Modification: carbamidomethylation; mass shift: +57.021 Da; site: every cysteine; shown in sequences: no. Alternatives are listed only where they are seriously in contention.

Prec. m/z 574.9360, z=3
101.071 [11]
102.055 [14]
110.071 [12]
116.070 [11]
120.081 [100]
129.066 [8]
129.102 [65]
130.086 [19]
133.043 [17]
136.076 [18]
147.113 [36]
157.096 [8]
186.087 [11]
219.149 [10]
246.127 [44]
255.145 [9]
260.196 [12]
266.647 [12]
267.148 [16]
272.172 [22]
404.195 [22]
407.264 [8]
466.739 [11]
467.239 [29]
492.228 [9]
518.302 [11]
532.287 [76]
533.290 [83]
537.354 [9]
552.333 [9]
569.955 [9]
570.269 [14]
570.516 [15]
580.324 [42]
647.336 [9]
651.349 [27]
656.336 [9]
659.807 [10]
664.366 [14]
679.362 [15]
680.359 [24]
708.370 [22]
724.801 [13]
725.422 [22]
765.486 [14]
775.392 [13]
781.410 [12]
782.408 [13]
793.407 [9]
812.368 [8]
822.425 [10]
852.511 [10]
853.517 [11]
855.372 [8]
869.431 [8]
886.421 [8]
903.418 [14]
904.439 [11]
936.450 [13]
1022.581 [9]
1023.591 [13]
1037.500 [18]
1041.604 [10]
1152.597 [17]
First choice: VGDADDITSSLAHAHVD
ID confidence: 65%
Peak annotations: {"immonium H": 110.071, "a_2+": 129.102, "b_2+": 157.096, "y_16++": 812.368, "y_9+": 936.450, "y_10+": 1037.500}

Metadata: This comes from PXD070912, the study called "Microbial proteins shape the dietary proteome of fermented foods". Sample details: material: tempeh; extract: SDS lysate, S-Trap tryptic peptides. Digestion was done with trypsin. Instrument: Orbitrap Exploris 480, HCD.